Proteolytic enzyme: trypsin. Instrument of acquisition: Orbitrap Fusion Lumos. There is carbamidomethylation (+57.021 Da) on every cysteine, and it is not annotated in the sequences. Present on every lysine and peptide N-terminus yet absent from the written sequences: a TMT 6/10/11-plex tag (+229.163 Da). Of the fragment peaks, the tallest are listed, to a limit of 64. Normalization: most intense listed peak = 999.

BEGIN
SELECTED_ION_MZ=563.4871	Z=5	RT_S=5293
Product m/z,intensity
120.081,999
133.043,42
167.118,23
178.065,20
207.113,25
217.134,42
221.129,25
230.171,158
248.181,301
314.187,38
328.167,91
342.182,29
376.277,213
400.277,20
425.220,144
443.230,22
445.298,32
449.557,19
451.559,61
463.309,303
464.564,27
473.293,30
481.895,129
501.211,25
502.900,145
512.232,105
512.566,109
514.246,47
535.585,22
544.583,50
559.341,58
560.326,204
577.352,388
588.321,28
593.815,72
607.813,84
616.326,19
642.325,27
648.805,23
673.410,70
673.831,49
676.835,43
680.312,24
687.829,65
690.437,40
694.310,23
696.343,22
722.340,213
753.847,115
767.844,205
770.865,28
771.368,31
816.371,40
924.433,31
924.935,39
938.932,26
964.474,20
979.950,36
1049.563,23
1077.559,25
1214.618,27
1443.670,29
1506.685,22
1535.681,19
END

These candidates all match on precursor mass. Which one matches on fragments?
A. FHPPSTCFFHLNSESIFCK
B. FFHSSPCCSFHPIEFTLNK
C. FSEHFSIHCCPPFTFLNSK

Candidate C, FSEHFSIHCCPPFTFLNSK.

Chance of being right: 0.99
Assigned peaks: immonium F (120.081), immonium C(cam) (133.043), tag ion (230.171), internal PPF (342.182), y1 (376.277), internal PPFT (443.230), y2-H2O (445.298), y2 (463.309), internal SEHF (501.211), b10^3 (512.232), b10^3+i (512.566), b11^3 (544.583), y3-H2O (559.341), y3-NH3 (560.326), y3 (577.352), b8^2 (607.813), y4-NH3 (673.410), b9^2 (687.829), y4 (690.437), b10^2 (767.844), b11^2 (816.371), b6 (964.474), b14-H2O^2 (979.950), a7 (1049.563), b7 (1077.559), b8 (1214.618)